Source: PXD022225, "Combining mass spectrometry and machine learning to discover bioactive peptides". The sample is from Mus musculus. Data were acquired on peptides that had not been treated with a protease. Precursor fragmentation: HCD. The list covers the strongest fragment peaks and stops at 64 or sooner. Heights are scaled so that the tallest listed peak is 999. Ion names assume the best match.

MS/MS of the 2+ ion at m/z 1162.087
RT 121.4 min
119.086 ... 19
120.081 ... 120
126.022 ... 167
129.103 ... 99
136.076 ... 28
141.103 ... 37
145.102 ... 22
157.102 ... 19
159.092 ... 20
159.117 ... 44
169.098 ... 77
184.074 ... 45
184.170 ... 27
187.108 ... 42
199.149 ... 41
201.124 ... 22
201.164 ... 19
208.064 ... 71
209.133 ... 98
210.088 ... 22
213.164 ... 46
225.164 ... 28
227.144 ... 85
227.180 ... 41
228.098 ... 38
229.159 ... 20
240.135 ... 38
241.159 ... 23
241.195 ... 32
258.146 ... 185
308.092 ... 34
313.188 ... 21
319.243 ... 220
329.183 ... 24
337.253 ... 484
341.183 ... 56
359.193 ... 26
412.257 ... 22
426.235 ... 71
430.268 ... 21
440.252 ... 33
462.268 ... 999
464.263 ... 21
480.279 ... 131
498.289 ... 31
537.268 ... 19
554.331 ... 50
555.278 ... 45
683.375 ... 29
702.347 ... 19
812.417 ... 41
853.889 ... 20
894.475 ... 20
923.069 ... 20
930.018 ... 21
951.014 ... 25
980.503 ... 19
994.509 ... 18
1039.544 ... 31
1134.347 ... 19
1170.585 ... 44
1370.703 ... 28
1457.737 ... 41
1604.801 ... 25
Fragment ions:
- 258.146: y(3) +PAA
- 329.183: y(4) +A
- 426.235: y(5) +P
- 554.331: y(6) +K
- 683.375: y(7) +E
- 812.417: y(8) +E
- 1039.544: y(10) +NL
- 1170.585: y(11) +M
- 1370.703: y(13) +SL
- 1457.737: y(14) +S
- 1604.801: y(15) +F
- 359.193: b(4)
- 240.135: y(3)-H2O
- 228.098: b(3)-H2O
- 341.183: b(4)-H2O
- 440.252: b(5)-H2O
- 555.278: b(6)-NH3
- 702.347: b(7)-NH3
- 120.081: Imm-F
Candidate: GTSLVNFFSSLMNLEEKPAPAA (prob. 99%)
Modified residues: none; Monoisotopic mass: 2322.1566 Da; Bonds covered: 12 of 21; Source protein: Apolipoprotein A-II (Apoa2, P09813); Protein positions: 80-101